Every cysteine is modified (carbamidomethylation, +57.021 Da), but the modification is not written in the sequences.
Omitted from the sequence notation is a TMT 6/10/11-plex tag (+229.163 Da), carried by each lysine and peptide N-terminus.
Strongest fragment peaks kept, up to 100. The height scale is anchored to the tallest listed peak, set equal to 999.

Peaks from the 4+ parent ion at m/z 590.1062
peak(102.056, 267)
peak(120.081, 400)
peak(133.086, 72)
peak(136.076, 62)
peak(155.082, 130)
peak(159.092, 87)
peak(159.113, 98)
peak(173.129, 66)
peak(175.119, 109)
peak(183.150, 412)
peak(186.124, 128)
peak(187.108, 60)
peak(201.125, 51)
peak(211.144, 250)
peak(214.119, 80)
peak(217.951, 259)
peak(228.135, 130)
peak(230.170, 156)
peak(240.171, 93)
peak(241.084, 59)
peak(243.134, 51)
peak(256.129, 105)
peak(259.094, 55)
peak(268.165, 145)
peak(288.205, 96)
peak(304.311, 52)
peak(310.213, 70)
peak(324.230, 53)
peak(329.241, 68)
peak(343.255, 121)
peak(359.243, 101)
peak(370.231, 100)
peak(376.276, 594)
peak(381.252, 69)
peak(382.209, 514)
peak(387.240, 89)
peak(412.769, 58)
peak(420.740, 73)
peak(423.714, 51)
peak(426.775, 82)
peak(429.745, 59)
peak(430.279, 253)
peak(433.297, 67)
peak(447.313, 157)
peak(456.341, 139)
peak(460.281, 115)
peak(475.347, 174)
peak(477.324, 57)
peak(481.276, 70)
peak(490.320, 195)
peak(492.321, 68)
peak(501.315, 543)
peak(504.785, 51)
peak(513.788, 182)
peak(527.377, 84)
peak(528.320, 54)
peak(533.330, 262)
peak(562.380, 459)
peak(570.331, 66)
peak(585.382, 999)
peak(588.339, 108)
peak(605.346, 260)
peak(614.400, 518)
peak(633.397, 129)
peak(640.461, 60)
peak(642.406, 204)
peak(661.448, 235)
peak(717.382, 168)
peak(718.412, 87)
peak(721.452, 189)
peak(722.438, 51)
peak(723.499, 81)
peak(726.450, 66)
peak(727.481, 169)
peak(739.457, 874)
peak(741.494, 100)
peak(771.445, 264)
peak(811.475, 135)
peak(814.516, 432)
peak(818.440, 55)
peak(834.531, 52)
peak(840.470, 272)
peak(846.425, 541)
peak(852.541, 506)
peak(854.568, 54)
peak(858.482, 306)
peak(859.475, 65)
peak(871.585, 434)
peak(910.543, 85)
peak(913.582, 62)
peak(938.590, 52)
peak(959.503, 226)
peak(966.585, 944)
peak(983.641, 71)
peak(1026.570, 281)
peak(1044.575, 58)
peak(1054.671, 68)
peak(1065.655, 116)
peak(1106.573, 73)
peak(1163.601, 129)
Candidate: VMQEEIFGPILPIVSVK
Est. probability: 99%
Error: +4.7 ppm | Bond coverage: 13 of 16 | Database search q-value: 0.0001 | Protein: Aldehyde dehydrogenase family 3 member A2 (Aldh3a2, P30839) | Position in protein: 327-343 | Taxon: Rattus norvegicus | Observed mass: 2356.396 Da | Order not shown by the fragments: P9-L11, P12-I13
Identified fragments: 102.056 = imm E | 120.081 = imm F | 230.170 = tag ion | 268.165 = GPI internal | 310.213 = PIV internal | 324.230 = PIL internal | 329.241 = b1 | 376.276 = y1 | 381.252 = GPIL internal | 460.281 = b2 | 475.347 = y2 | 562.380 = y3 | 570.331 = b3-H2O | 588.339 = b3 | 661.448 = y4 | 717.382 = b4 | 846.425 = b5 | 854.568 = y6-NH3 | 871.585 = y6 | 959.503 = b6 | 1106.573 = b7 | 1163.601 = b8

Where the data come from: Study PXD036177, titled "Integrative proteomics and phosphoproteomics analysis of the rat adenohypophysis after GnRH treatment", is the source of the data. The sample was taken from Rattus norvegicus. Experimental condition: material: adenohypophysis; multiplexed conditions: negative control and GnRH (gonadorelin) treated. Protease used: trypsin. Fragment spectra were generated by HCD and measured on Q Exactive HF.